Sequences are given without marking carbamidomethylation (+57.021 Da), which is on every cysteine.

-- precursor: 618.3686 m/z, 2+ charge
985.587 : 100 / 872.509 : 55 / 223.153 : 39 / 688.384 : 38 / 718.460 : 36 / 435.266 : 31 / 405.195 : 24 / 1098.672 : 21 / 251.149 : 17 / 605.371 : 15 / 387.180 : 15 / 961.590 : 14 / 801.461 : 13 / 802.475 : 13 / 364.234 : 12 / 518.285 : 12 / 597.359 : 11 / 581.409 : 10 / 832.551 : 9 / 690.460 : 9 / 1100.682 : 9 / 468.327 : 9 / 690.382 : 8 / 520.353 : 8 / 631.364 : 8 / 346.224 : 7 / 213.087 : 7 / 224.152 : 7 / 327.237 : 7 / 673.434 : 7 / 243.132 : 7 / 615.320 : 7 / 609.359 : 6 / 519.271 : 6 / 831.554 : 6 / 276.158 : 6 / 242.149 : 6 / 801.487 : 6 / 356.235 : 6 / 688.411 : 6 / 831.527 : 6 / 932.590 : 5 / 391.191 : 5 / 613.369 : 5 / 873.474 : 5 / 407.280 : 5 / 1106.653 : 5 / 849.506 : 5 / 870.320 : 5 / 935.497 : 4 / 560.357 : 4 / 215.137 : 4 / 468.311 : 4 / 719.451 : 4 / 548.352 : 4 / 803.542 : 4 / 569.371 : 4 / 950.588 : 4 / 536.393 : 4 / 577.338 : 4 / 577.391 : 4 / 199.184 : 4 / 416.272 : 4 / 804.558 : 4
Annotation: y2 at 276.158, y3 at 405.195, y4 at 518.285, y5 at 631.364, y6 at 688.384, y7 at 801.461, y8 at 872.509, y9 at 985.587, y10 at 1098.672, b2 at 251.149, b3 at 364.234, b4 at 435.266, b5 at 548.352, b6 at 605.371, b7 at 718.460, b8 at 831.554, b8++ at 416.272, y3-H2O at 387.180, b3-H2O at 346.224, a2 at 223.153, a7 at 690.460, a8 at 803.542, precursor-H2O++ at 609.359, LE-CO internal at 215.137, ALG internal at 242.149, LE internal at 243.132
Proposed sequence: HILALGLLEEK (99%)
Mods: none | Monoisotopic mass: 1234.7285 Da | Share of listed intensity explained: 67% | Backbone bonds with an ion: 9 of 10 | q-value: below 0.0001 | Protein: E3 ubiquitin-protein ligase UBR1 (UBR1, Q8IWV7) | Residues: 916-926 | Taxon: Homo sapiens | Observed mass: 1234.723 Da | Specificity: one end was not made by the enzyme | Stretches of unproven order: E10-K11

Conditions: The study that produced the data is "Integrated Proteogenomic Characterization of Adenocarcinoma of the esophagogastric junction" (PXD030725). Sample species: Homo sapiens. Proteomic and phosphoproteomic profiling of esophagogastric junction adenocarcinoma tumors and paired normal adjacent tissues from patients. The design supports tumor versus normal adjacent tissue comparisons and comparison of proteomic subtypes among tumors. The sample: material: esophagogastric junction tissue. Digestion was done with trypsin. Source instrument: autoflex.